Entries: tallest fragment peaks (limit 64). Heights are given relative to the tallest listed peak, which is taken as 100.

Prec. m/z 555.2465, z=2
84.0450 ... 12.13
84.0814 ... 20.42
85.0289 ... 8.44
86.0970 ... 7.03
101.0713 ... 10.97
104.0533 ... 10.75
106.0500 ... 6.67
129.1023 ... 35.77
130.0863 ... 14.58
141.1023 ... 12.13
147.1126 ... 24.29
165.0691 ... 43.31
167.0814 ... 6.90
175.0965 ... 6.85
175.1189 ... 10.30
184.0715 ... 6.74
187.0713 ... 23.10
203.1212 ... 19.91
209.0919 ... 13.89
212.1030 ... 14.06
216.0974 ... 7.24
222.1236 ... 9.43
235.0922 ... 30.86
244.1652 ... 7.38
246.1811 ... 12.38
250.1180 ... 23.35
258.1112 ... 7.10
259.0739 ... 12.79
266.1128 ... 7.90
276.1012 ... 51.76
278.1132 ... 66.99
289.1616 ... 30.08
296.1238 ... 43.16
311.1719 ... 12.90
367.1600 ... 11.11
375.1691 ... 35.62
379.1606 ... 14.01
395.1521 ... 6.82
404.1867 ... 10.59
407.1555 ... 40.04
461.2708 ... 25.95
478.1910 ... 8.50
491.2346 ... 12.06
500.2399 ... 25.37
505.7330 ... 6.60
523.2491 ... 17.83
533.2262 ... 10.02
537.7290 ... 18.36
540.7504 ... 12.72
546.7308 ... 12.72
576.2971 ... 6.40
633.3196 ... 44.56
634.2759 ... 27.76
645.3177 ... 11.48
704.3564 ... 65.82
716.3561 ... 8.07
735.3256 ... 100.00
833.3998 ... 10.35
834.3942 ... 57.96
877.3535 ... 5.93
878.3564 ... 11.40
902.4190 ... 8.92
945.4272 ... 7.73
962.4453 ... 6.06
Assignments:
y1 175.1189
y3 289.1616
y4 404.1867
y5 533.2262
y6 634.2759
y7 735.3256
y8 834.3942
y9 962.4453
b2 276.1012
b3 375.1691
b8 878.3564
y5-H2O++ 258.1112
y9-NH3 945.4272
b2-CH4SO 212.1030
b2-NH3 259.0739
b3-CH4SO 311.1719
precursor-CH4SO++ 523.2491
precursor-NH3++ 546.7308
imm E-H2O 84.0450
imm Q 101.0713
imm M 104.0533
Leading candidate: M[+15.9949]QVTTEDGGR, probability 99%
Mods: oxidation on M1
Elemental formula: C42H72N14O19S
Calculated monoisotopic mass: 1108.4819 Da
Backbone bonds with an ion: 9 of 9
Order not fixed by the main ion series: none

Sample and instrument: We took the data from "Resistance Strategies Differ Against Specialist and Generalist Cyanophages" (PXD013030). Digest: trypsin. Instrument = Q Exactive; fragmentation = HCD.